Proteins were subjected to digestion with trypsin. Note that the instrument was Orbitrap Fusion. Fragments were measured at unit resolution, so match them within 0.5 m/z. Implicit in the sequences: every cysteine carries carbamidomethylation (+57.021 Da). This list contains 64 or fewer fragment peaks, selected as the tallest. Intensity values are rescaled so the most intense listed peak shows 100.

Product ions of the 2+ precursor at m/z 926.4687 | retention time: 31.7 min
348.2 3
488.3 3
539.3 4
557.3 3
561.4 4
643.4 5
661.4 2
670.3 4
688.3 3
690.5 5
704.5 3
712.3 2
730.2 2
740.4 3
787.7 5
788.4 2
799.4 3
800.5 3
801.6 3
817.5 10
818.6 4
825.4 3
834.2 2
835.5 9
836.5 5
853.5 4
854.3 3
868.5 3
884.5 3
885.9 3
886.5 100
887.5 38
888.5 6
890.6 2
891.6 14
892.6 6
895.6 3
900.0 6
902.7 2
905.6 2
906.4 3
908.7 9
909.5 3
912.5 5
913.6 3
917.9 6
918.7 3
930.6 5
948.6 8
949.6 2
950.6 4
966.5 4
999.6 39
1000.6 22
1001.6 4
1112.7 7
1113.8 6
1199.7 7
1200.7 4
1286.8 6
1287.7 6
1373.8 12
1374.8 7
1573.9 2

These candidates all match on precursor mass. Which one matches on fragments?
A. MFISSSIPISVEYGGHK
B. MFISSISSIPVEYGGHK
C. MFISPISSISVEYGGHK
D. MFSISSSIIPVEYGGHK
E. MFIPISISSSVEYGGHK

The answer is D, MFSISSSIIPVEYGGHK. b and y ions matched: 9 for A, 11 for B, 6 for C, 15 for D and 5 for E.

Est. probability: 0.99
Peak annotations: 348.2 -> b3-H2O, 561.4 -> y5, 690.5 -> y6, 740.4 -> b7, 787.7 -> y15++, 835.5 -> b8-H2O, 836.5 -> b8-H2O isotope, 853.5 -> b8, 868.5 -> y8-H2O, 886.5 -> y8, 887.5 -> y8 isotope, 948.6 -> b9-H2O, 949.6 -> b9-H2O isotope, 966.5 -> b9, 999.6 -> y9, 1000.6 -> y9 isotope, 1112.7 -> y10, 1113.8 -> y10 isotope, 1199.7 -> y11, 1200.7 -> y11 isotope, 1286.8 -> y12, 1373.8 -> y13, 1374.8 -> y13 isotope, 1573.9 -> y15